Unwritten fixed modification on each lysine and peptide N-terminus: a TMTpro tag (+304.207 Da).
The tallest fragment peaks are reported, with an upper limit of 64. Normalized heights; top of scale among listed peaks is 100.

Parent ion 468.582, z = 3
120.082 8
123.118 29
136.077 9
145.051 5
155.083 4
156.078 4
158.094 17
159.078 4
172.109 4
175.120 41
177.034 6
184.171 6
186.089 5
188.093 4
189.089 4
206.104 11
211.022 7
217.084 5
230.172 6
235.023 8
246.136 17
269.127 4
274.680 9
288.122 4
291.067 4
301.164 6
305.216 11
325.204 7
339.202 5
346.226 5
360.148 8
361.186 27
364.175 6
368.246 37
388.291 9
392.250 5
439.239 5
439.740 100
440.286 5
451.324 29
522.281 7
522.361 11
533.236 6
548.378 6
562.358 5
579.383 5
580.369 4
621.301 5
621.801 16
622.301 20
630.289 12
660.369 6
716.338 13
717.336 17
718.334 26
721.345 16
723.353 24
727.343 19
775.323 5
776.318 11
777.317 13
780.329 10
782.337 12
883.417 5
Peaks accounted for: 158.094 = y_1-NH3, 175.120 = y_1, 274.680 = b_2^2, 305.216 = cleaved tag, 339.202 = b_3^2, 361.186 = y_3, 364.175 = y_7^2, 392.250 = b_1, 522.281 = b_7^2, 533.236 = y_5, 630.289 = y_6, 660.369 = b_3-NH3, 727.343 = y_7
Peptide call: SREPPGDGER
Conf.: 0.99
Theoretical neutral mass: 1402.7125 Da
Intensity explained: 22%
Bond coverage: 7 of 9
Source protein: Immunoglobulin-like domain-containing receptor 2 (Ildr2, B5TVM2)
Position in protein: 497-506
Protein's organism: Mus musculus

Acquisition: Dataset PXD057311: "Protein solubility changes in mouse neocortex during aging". The biological source of the sample is Mus musculus. The study examines how protein solubility changes in mouse neocortex during aging, profiling the insoluble proteome (insolubilome) as a readout of proteostasis. Neocortex tissue fractions from mice of different ages were labelled with 18-plex TMT, pooled and fractionated, so every run contains all conditions. The sample: run type: fraction series; material: neocortex; fraction: basic pH fraction 20. Enzyme: trypsin. How were the spectra acquired? On Orbitrap Exploris 480, using HCD.